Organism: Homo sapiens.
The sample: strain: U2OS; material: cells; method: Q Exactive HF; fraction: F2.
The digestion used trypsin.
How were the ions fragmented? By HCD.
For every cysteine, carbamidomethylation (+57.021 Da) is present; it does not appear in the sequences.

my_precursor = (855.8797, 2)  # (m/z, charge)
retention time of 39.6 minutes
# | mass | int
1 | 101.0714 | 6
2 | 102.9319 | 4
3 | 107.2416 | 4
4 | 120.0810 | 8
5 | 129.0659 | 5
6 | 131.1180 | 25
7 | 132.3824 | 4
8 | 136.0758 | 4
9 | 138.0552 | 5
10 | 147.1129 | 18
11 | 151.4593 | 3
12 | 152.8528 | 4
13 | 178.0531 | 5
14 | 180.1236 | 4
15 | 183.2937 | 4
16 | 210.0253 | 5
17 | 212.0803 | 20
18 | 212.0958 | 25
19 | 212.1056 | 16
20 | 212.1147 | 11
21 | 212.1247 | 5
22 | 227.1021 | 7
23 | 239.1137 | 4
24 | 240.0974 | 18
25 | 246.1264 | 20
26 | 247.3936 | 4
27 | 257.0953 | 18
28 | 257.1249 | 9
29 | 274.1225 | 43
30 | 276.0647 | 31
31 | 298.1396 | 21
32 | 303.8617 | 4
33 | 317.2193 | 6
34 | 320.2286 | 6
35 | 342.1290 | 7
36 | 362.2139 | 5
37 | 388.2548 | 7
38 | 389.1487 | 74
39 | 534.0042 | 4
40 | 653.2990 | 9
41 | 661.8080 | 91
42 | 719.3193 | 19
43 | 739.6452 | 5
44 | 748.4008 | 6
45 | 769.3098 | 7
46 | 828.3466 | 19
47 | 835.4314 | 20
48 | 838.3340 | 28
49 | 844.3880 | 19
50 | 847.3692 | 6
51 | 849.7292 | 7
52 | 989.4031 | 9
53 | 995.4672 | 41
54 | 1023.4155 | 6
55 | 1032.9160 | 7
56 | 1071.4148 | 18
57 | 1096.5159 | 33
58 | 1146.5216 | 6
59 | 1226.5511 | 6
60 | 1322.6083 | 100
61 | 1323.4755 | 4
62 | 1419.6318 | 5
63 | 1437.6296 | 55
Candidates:
  ICDPETCSCSLAGIK (almost certain, 99%)
Modified residues: only the fixed ones
Explained intensity: 61%
Backbone bonds with an ion: 9 of 14
From protein: Cysteine/serine-rich nuclear protein 1 (CSRNP1, Q96S65)
Protein positions: 244-258
Taxon: Homo sapiens
Neutral mass: 1709.745 Da
Stretches of unproven order: I1-C2, P4-E5, C9-L11, G13-I14
What each peak is: 147.1129 = y1 | 317.2193 = y3 | 388.2548 = y4 | 748.4008 = y7 | 835.4314 = y8 | 995.4672 = y9 | 1096.5159 = y10 | 1322.6083 = y12 | 661.8080 = y12++ | 1437.6296 = y13 | 719.3193 = y13++ | 274.1225 = b2 | 389.1487 = b3 | 653.2990 = y12-NH3++ | 1419.6318 = y13-H2O | 246.1264 = a2 | 847.3692 = prec-NH3++ | 101.0714 = int. AG-CO | 129.0659 = int. AG | 227.1021 = int. PE | 276.0647 = int. CD | 342.1290 = int. DPE